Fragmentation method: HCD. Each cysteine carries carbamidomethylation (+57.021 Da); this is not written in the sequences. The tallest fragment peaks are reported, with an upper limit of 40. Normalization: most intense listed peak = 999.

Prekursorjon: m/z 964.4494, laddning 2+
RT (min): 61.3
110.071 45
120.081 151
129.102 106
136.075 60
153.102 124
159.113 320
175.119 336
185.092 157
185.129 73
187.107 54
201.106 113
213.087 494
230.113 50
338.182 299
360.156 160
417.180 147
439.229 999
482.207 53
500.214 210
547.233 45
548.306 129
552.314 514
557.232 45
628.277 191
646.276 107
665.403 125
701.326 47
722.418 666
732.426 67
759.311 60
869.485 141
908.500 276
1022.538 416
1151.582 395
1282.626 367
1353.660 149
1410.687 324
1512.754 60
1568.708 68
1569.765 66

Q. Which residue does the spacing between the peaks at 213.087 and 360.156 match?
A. Gap 147.069: phenylalanine (F), residue mass 147.068.

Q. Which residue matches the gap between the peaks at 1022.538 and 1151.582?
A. Gap: 129.044 | Match: glutamate (E) | Residue mass: 129.043

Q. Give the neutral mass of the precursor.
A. 1926.884 Da; that is (m/z − 1.00728) times 2.

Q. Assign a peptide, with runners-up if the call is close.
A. PDFGTGAMENWGLITYR
Confidence in the match: confident

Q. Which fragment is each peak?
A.
mz,ion
439.23,y3
722.42,y6
552.31,y4
213.09,b2
1022.54,y8
1151.58,y9
1282.63,y10
175.12,y1
1410.69,y12
338.18,y2
908.50,y7
500.21,b5-H2O
628.28,b7-H2O
360.16,b3
185.09,a2
120.08,F immonium
1353.66,y11
417.18,b4
665.40,y5
646.28,b7
759.31,b8-H2O
136.08,Y immonium
230.11,int(TGA)
557.23,b6-H2O

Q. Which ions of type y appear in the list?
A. y1, y2, y3, y4, y5, y6, y7, y8, y9, y10, y11 and y12.